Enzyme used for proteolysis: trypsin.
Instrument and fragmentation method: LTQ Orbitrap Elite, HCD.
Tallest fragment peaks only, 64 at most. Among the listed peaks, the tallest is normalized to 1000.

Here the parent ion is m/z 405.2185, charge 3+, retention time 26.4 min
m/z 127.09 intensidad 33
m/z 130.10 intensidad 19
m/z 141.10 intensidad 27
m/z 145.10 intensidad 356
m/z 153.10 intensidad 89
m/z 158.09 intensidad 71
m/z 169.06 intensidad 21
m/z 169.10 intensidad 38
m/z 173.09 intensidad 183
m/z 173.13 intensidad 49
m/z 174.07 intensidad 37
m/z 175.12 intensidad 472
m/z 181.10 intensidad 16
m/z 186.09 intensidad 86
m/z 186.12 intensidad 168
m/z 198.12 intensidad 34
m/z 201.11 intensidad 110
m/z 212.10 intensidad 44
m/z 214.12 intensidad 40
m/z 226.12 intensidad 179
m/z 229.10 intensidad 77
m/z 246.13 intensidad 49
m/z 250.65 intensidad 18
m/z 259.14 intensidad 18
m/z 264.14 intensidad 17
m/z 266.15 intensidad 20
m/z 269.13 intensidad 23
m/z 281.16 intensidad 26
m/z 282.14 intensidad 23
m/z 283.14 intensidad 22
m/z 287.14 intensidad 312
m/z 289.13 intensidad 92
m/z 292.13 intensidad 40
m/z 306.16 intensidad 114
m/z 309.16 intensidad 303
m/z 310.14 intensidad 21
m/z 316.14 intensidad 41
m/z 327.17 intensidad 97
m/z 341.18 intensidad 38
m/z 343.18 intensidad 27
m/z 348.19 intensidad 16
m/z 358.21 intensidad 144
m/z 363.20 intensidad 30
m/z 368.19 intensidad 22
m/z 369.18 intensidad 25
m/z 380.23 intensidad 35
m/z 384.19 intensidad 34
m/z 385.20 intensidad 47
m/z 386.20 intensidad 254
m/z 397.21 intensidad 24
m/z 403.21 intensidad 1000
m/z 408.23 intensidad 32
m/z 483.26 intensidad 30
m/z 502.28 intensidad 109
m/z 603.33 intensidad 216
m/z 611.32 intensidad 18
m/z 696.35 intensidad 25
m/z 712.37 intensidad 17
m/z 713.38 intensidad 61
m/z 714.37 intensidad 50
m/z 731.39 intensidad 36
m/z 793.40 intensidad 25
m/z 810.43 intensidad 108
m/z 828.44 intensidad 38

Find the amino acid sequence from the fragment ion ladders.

Since the precursor at m/z 405.2185 has charge 3+, its neutral mass is 1212.634 Da.

With water plus a proton (19.018) as the starting point, the y ladder from the C-terminus reads:
y1 175.12: +156.10 = R
y2 306.16: +131.04 = M
y3 403.21: +97.05 = P
y4 502.28: +99.07 = V
y5 603.33: +101.05 = T
y6 731.39: +128.06 = Q
y7 828.44: +97.05 = P
Difference between MH+ and the last y ion: 385.20 = an open gap

b series from the N-terminal end, starting value H+ (1.007):
b2 173.09: +172.08 = perhaps A + T (order unknown)
b3 287.14: +114.05 = N
b5 483.26: +196.12 = perhaps P + V (order unknown)
b6 611.32: +128.06 = Q
b7 712.37: +101.05 = T

b 287.14 plus y 828.44 differs from the neutral mass plus two protons by 99.07 = V

What the steps support is [gap 172.08]NVPQTVPMR; they leave the rest open.

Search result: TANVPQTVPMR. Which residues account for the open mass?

172.08 = TA (calculated 172.085)
Calculated mass 1212.628 Da; observed 1212.634 Da.

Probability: 0.99
Identified fragments:
403.21: y3+
175.12: y1+
145.10: a2+
287.14: b3+
309.16: int PQT-H2O
603.33: y5+
173.09: b2+
226.12: int PQ
186.12: int NV-CO
306.16: y2+
201.11: int PM-CO
502.28: y4+
810.43: y7-H2O+
327.17: int PQT
289.13: y2-NH3+
186.09: int AN
229.10: int PM
158.09: y1-NH3+
713.38: y6-H2O+
714.37: y6-NH3+
385.20: y3-H2O+
214.12: int NV
828.44: y7+
731.39: y6+
198.12: int PQ-CO
483.26: b5+
369.18: b4-NH3+
269.13: b3-H2O+
368.19: b4-H2O+
611.32: b6+
259.14: a3+
712.37: b7+